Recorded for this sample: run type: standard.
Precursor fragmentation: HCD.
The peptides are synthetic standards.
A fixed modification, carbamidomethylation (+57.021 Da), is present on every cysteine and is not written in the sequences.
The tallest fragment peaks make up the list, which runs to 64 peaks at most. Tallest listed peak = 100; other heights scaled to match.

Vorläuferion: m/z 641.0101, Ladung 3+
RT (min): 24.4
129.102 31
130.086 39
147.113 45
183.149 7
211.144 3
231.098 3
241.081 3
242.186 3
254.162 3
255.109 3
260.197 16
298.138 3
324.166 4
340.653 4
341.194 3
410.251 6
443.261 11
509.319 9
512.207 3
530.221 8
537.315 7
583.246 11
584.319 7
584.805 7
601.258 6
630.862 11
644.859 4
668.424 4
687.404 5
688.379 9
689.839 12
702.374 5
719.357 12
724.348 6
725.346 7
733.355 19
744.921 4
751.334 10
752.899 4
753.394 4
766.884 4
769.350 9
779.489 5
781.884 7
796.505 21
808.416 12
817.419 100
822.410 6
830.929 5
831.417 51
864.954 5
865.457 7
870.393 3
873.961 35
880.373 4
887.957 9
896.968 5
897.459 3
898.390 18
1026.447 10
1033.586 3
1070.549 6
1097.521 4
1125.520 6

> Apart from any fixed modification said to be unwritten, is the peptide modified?
None to report.

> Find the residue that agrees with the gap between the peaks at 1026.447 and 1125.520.
With a residue mass of 99.068, valine (V) matches the gap of 99.073.

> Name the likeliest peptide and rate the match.
1) EEDRAPAEQVPRSPVIK: 99%

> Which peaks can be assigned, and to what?
147.113 [y1] | 260.197 [y2] | 796.505 [y7] | 530.221 [b4] | 601.258 [b5] | 769.350 [b7] | 898.390 [b8] | 1026.447 [b9] | 1125.520 [b10] | 689.839 [b12(2+)] | 733.355 [b13(2+)] | 781.884 [b14(2+)] | 831.417 [b15(2+)] | 887.957 [b16(2+)] | 129.102 [y1-18] | 130.086 [y1-17] | 242.186 [y2-18] | 687.404 [y13-18(2+)] | 241.081 [b2-18] | 512.207 [b4-18] | 583.246 [b5-18] | 340.653 [b6-18(2+)] | 751.334 [b7-18] | 880.373 [b8-18] | 724.348 [b13-18(2+)] | 822.410 [b15-18(2+)] | 231.098 [a2] | 870.393 [a8] | 1097.521 [a10] | 254.162 [int PR] | 298.138 [int PAE] | 341.194 [int PRS] | 537.315 [int PRSPV]

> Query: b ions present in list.
b4, b5, b7, b8, b9, b10, b12, b13, b14, b15 and b16.

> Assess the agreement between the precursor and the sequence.
The error is +1.0 ppm, given a calculated m/z of 641.0094.

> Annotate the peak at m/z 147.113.
The signal at m/z 147.113 is annotated y1: the last residue (K), charge 1+.